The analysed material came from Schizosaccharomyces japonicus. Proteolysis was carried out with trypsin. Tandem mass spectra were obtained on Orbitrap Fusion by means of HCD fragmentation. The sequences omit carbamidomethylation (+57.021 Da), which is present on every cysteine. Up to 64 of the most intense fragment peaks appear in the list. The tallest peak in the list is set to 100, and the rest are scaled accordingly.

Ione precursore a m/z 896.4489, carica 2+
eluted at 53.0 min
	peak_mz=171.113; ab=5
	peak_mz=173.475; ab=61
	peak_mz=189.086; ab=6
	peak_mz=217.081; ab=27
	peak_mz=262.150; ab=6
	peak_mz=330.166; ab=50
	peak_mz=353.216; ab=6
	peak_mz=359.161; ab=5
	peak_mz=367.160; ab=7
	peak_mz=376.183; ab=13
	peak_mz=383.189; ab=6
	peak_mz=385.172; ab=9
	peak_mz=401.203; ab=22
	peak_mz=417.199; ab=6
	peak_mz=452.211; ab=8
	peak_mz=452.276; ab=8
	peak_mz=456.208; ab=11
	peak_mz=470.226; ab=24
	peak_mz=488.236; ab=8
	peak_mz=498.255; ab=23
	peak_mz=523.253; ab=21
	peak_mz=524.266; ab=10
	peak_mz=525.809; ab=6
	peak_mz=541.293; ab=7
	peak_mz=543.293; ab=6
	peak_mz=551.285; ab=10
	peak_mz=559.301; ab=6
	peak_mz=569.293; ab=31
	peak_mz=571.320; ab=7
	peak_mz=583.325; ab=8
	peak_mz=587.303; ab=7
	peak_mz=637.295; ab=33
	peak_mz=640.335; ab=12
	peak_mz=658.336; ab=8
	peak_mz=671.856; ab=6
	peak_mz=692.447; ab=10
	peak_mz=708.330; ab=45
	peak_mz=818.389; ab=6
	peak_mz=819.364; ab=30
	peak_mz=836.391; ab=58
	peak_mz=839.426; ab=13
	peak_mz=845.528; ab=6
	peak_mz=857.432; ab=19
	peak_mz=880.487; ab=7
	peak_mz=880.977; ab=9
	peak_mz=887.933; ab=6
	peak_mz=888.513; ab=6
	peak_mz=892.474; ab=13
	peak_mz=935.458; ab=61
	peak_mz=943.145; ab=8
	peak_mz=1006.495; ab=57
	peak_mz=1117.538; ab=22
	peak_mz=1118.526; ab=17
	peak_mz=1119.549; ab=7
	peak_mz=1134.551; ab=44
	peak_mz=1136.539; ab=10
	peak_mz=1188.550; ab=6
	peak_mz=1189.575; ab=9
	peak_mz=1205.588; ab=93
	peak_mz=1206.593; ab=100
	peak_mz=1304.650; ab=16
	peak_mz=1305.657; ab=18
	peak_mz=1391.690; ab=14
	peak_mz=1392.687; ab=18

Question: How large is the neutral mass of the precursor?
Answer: The expression (m/z − 1.00728) × 2 evaluates to 1790.883 Da.

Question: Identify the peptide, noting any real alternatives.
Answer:
1. SELASVAQAVQANFNDK: high

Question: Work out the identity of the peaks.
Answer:
1206.593  y(11) M+1
1205.588  y(11)
935.458  y(8)
836.391  y(7)
1006.495  y(9)
330.166  b(3)
708.330  y(6)
1134.551  y(10)
637.295  y(5)
569.293  b(6)-18
819.364  y(7)-17
217.081  b(2)
470.226  b(5)-18
1117.538  y(10)-17
401.203  b(4)
523.253  y(4)
857.432  b(9)
1305.657  y(12) M+1
1392.687  y(13) M+1
1304.650  y(12)
1391.690  y(13)
839.426  b(9)-18
376.183  y(3)
640.335  b(7)-18
488.236  b(5)
658.336  b(7)
587.303  b(6)
887.933  precursor-17^2
383.189  b(4)-18
189.086  a(2)
171.113  int. VA